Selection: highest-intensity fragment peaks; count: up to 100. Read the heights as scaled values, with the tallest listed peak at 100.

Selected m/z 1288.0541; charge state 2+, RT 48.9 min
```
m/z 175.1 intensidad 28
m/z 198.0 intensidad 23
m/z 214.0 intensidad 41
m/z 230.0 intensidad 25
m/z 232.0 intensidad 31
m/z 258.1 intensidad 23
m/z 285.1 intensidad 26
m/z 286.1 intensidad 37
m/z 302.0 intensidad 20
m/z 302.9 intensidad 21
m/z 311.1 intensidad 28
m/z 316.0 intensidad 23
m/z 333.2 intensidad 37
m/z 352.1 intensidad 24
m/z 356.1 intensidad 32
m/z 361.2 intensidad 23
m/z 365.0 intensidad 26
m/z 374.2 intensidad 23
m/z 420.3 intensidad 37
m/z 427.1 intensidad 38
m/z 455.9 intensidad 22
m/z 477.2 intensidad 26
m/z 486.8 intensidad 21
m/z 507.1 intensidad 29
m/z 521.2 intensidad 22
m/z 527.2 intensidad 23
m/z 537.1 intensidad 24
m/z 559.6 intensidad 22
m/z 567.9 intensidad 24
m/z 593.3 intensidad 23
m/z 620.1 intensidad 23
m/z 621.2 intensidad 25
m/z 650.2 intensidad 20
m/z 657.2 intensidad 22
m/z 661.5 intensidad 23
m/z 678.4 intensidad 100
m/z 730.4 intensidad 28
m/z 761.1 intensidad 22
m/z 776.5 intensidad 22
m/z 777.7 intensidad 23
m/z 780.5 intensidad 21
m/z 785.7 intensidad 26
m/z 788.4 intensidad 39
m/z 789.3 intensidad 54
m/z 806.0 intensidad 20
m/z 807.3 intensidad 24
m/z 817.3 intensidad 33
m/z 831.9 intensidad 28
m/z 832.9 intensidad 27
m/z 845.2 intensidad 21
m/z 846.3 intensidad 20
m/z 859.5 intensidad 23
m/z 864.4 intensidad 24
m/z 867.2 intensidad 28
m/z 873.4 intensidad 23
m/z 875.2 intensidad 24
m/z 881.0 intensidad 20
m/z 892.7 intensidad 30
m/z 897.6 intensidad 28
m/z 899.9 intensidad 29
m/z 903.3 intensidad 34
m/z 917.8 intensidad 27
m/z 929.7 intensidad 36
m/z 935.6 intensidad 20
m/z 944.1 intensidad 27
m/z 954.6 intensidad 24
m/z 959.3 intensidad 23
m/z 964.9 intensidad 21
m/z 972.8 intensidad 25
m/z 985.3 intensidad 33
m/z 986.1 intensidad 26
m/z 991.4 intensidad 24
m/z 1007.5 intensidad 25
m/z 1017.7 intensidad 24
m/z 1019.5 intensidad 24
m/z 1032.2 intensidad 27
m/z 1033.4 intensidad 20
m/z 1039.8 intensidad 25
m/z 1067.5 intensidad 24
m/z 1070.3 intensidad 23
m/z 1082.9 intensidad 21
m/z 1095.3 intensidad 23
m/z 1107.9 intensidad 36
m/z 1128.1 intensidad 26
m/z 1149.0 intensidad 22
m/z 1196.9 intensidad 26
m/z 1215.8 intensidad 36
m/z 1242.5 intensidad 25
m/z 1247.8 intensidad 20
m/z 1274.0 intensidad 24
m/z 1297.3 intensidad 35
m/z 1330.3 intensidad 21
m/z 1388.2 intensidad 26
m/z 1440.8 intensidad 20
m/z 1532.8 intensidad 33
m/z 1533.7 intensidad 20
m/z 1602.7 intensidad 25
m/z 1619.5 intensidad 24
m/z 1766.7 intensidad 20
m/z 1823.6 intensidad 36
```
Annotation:
175.1: y1+ +R
333.2: y3+ +GT
420.3: y4+ +S
507.1: y5+ +S
621.2: y6+ +N
678.4: y7+ +G
1019.5: y10+ +NVQ
1247.8: y12+ +NN
1532.8: y16+
1619.5: y17+ +S
1766.7: y18+ +F
1823.6: y19+ +G
1215.8: y25++
232.0: b3+ +SGS
374.2: b5+ +AA
258.1: y2-H2O+
316.0: y3-NH3+
1602.7: y17-NH3+
214.0: b3-H2O+
285.1: b4-H2O+
356.1: b5-H2O+
427.1: b6-H2O+
1533.7: y16+ isotope
Peptide: SGSAAAC(cam)FGFSGGGNNNNVQGNSSGTR [0.99]
Formula: C101H155N37O41S | Precursor mass error: +1.3 ppm | Matched intensity: 27% | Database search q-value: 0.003 | Measured neutral mass: 2574.094 Da | Termini: one end was not made by the enzyme | Residues the ladder does not order: S1-G2, A6-F8, G12-N15, N18-Q20, G25-T26

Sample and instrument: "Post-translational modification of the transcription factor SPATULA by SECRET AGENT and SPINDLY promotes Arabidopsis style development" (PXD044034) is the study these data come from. The biological material was derived from Arabidopsis thaliana. Conditions of this sample: material: inflorescence. Digestion enzyme: trypsin. Measured on Orbitrap Fusion (HCD). The fragment scans are low resolution (about ±0.5 m/z).